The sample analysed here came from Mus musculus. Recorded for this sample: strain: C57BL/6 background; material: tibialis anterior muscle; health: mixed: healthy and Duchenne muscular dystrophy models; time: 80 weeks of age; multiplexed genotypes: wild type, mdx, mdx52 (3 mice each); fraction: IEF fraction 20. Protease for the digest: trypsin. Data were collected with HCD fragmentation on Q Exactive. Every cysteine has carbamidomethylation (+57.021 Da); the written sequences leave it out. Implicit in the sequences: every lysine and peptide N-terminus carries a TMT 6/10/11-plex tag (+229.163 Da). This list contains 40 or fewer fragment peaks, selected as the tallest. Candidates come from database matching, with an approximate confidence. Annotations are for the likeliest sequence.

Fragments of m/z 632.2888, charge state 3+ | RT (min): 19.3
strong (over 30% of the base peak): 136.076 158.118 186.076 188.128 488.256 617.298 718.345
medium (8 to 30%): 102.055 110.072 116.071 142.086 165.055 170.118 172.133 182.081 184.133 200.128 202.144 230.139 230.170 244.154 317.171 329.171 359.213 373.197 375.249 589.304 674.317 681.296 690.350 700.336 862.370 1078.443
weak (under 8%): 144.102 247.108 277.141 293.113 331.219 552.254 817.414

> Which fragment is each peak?
182.08  y1+ +Y
862.37  y6+
1078.44  y8+ +SE
359.21  b1+ +E
488.26  b2+ +E
617.30  b3+ +E
718.35  b4+ +T
817.41  b5+ +V
293.11  y2-H2O+
700.34  b4-H2O+
331.22  a1+
589.30  a3+
690.35  a4+
552.25  int EHRE
102.06  immonium E
110.07  immonium H
136.08  immonium Y
230.17  intact tag

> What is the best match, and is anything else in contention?
1. EEETVSEHREEEY - 99%

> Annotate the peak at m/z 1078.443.
At m/z 1078.443 the ion is y8+, which denotes the last 8 residues (SEHREEEY), charge 1+.

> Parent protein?
Titin (Ttn, A2ASS6), residues 10606 to 10618.